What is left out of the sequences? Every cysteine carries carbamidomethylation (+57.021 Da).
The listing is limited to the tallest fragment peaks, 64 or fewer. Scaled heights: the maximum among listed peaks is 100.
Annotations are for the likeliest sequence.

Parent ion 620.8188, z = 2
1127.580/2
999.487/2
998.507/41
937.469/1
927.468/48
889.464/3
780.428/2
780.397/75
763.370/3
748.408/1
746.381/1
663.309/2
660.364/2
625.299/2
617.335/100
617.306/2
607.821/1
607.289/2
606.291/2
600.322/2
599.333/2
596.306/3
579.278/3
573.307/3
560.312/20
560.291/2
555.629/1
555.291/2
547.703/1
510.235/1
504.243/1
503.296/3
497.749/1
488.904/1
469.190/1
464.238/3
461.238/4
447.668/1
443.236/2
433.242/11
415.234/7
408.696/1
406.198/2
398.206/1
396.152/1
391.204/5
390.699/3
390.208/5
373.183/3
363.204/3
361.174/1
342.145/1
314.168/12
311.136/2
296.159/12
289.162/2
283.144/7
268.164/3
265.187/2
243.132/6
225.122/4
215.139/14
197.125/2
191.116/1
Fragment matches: 215.139: a(2) | 225.122: b(2)-H2O | 243.132: b(2) | 283.144: internal-FY-CO | 289.162: y(2) | 296.159: b(3)-H2O | 311.136: internal-FY | 314.168: b(3) | 373.183: y(3)-NH3 | 390.208: y(3) | 390.699: y(7)^2 | 433.242: a(4) | 443.236: b(4)-H2O | 461.238: b(4) | 464.238: y(8)^2 | 503.296: y(4) | 560.312: y(5) | 599.333: y(6)-H2O | 606.291: b(5)-H2O | 617.335: y(6) | 663.309: b(6)-H2O | 763.370: y(7)-NH3 | 780.397: y(7) | 927.468: y(8) | 998.507: y(9)
Top candidate: EIAFYGGLTNR
Conf.: 0.99
Theoretical neutral mass: 1239.6248 Da | Precursor error: -1.4 ppm | Share of listed intensity explained: 83% | Protein: NADH-quinone oxidoreductase chain M (nuoM, A0A0H3C7Z6) | Residues: 365-375 | Protein's organism: Caulobacter vibrioides | Measured neutral mass: 1239.623 Da | Residues whose order the peaks leave open: E1-I2, N10-R11

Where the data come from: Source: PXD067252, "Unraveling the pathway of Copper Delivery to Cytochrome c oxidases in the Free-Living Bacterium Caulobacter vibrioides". This one is from Caulobacter vibrioides NA1000. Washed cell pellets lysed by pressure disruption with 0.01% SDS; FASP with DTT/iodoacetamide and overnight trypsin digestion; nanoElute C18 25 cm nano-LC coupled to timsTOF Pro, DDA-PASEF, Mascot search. Experimental condition: strain: NA1000; material: whole cells. The protease used was trypsin. What were the spectra measured on? timsTOF Pro.